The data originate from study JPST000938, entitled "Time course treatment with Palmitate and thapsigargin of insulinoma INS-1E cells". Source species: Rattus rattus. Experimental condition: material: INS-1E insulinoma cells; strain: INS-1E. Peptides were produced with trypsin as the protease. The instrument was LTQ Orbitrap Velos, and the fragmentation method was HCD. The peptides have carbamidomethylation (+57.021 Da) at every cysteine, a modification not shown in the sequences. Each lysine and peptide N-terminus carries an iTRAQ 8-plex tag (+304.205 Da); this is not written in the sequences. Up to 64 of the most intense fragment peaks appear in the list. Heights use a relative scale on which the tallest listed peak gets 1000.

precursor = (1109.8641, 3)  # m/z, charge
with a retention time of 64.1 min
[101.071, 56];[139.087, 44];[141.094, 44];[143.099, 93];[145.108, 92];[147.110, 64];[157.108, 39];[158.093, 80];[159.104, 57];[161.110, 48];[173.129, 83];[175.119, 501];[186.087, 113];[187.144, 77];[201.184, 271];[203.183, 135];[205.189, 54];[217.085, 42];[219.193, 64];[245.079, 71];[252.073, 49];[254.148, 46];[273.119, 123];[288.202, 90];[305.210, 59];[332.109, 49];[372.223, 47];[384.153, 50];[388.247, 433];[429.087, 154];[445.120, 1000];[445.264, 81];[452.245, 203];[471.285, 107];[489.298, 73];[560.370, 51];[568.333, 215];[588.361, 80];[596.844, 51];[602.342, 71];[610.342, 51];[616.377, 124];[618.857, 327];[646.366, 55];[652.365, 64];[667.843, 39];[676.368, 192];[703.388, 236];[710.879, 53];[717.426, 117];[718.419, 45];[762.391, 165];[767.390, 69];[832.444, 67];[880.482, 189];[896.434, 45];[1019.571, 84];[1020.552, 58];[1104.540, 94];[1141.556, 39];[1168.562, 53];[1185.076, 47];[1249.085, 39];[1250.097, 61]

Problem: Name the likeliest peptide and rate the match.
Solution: M[Oxidation]TVDESGQLVSCSM[Oxidation]DDTVRYTNLTLR
Reliability: almost certain

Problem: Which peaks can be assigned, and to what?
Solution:
- Imm-Q, 101.071
- y1-H2O, 157.108
- y1-NH3, 158.093
- y1, 175.119
- int(SGQ), 273.119
- y2, 288.202
- whole tag, 305.210
- int(DES), 332.109
- y3-NH3, 372.223
- b1, 452.245
- b2-CH4SO, 489.298
- y9++, 568.333
- b3-CH4SO, 588.361
- y10-NH3++, 610.342
- y5, 616.377
- y10++, 618.857
- b3, 652.365
- y11++, 676.368
- b4-CH4SO, 703.388
- y6, 717.426
- y6 13C, 718.419
- b4, 767.390
- b5-CH4SO, 832.444
- y7, 880.482
- b5, 896.434
- y8-NH3, 1019.571
- b8-CH4SO, 1104.540

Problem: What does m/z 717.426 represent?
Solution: m/z 717.426 is y6: the last 6 residues (TNLTLR), charge 1+.